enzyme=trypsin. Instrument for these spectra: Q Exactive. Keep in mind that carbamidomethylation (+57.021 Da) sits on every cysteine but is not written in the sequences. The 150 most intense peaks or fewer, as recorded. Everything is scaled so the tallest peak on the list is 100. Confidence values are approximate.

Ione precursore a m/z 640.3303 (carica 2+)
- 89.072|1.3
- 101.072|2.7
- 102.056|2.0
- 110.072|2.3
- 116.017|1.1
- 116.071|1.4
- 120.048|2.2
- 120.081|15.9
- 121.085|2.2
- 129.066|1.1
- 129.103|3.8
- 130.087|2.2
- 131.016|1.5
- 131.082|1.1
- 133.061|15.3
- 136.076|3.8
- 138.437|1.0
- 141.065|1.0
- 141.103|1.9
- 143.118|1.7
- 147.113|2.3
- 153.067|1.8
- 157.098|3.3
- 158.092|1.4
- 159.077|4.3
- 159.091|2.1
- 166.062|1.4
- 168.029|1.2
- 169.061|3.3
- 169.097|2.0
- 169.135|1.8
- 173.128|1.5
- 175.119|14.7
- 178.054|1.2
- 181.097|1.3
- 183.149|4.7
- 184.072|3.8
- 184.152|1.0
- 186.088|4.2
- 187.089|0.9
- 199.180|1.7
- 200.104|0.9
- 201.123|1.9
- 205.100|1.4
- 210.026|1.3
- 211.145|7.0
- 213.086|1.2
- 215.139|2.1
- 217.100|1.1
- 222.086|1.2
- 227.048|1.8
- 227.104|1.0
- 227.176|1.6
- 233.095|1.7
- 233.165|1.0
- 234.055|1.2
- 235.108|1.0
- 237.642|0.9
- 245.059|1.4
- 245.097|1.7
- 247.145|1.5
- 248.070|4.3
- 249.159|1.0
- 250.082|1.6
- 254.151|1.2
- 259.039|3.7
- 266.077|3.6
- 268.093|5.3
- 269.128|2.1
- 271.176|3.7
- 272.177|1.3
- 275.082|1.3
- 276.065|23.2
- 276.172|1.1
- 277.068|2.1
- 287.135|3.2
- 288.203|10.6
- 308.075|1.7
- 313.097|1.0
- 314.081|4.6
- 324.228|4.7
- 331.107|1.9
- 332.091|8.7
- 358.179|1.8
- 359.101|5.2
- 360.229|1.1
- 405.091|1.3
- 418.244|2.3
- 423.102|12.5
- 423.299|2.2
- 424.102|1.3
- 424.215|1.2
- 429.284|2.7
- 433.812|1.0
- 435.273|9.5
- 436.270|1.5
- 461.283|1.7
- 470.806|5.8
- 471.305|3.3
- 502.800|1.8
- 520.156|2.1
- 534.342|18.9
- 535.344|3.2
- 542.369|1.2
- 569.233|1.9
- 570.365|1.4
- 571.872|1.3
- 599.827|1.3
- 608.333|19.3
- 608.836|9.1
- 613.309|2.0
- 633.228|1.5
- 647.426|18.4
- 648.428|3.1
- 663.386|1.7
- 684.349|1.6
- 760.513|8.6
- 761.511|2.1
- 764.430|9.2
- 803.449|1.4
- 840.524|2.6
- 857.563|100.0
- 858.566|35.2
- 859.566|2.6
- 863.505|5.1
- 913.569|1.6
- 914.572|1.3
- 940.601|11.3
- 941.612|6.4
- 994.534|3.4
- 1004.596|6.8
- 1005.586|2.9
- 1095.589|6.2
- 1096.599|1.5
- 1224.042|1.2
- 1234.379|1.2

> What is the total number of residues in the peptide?
The peptide is 10 residues long.

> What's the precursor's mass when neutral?
It comes to 1278.646 Da, via (m/z − 1.00728) × 2.

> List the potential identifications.
DCM(+15.99)PLIVFIR, confident

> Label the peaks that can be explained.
{"175.119": "y1", "288.203": "y2", "435.273": "y3", "534.342": "y4", "647.426": "y5", "760.513": "y6", "857.563": "y7", "429.284": "y7^2+", "1004.596": "y8", "502.800": "y8^2+", "276.065": "b2", "423.102": "b3", "520.156": "b4", "158.092": "y1-17", "271.176": "y2-17", "418.244": "y3-17", "940.601": "y8-64", "470.806": "y8-64^2+", "359.101": "b3-64", "405.091": "b3-18", "248.070": "a2", "608.333": "precursor-64^2+", "183.149": "int PL-28", "199.180": "int LI-28", "211.145": "int PL", "217.100": "int M(+15.99)P-28", "227.176": "int LI", "245.097": "int M(+15.99)P", "247.145": "int VF", "308.075": "int CM(+15.99)", "324.228": "int PLI", "358.179": "int M(+15.99)PL", "360.229": "int IVF", "423.299": "int PLIV", "570.365": "int PLIVF", "120.081": "imm(F)", "121.085": "imm(F) isotope", "184.152": "int PL-28 isotope", "272.177": "y2-17 isotope", "277.068": "b2 isotope", "424.102": "b3 isotope", "471.305": "y8-64^2+ isotope", "535.344": "y4 isotope", "608.836": "precursor-64^2+ isotope", "648.428": "y5 isotope", "761.511": "y6 isotope", "858.566": "y7 isotope", "859.566": "y7 2nd isotope", "941.612": "y8-64 isotope"}

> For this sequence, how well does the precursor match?
The theoretical m/z is 640.3305, which gives an error of -0.3 ppm.

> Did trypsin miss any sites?
No missed sites.

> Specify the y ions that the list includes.
y1, y2, y3, y4, y5, y6, y7 and y8.

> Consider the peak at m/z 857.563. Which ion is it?
The peak at m/z 857.563 comes from y7, that is, the last 7 residues (PLIVFIR), charge 1+.